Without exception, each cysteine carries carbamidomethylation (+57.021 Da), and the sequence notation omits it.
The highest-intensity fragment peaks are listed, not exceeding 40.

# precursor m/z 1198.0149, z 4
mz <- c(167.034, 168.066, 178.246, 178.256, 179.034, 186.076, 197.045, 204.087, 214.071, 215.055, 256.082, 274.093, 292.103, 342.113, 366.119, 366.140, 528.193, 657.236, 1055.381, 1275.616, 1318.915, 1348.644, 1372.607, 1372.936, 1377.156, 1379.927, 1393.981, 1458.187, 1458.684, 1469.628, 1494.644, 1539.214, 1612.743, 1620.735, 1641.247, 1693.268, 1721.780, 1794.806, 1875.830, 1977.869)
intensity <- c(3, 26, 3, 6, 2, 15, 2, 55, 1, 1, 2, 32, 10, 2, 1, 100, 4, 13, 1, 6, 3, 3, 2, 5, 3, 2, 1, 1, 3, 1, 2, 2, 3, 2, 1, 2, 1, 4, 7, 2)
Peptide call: unidentified
Measured neutral mass: 4788.030 Da

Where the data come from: The sample is from Homo sapiens. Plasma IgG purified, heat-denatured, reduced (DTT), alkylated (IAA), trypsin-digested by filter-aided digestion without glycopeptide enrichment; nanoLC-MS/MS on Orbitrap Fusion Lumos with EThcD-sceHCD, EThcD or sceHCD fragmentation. Proteins were proteolysed with trypsin. How were the spectra acquired? On Orbitrap Fusion Lumos, using HCD.